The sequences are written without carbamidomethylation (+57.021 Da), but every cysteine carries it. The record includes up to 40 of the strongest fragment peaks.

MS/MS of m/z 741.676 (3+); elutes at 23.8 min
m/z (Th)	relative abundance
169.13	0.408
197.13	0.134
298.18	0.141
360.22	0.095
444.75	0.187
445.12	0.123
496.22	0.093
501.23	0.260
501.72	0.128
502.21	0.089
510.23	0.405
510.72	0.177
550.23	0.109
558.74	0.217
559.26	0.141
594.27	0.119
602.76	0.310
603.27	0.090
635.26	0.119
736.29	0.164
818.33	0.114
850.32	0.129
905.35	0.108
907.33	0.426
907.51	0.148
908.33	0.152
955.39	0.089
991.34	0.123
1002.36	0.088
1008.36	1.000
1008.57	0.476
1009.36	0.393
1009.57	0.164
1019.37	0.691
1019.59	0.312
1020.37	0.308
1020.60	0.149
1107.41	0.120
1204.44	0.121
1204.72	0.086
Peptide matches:
1) ISARGM(ox)GESNPVTGNTCDNVK | 99%
Modified residues: oxidation on M6; Chemical formula: C87H147N29O35S2; Cleavages seen: 10 of 20; Source protein: Outer membrane protein A (ompA, P0A911); Protein's organism: Escherichia coli; Observed mass: 2222.006 Da
Assigned peaks:
ion	m/z
y3	360.22
b10-H2O²⁺	501.23
b10²⁺	510.23
b11-NH3²⁺ or b11-H2O²⁺	550.23
b11²⁺	558.74
y11-NH3²⁺ or y11-H2O²⁺	594.27
y11²⁺	602.76
y5	635.26
y6	736.29
b8	818.33
y7	850.32
b9	905.35
y8	907.33
y9-NH3	991.34
b10-NH3	1002.36
y9	1008.36
b10	1019.37
y10	1107.41
y11	1204.44

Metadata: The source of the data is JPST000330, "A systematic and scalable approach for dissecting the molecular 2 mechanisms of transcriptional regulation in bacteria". The sample analysed here came from Escherichia coli. Peptides were produced with trypsin as the protease. Instrument: LTQ Orbitrap Elite; fragmentation: HCD. Fragment tolerance: 0.5 m/z.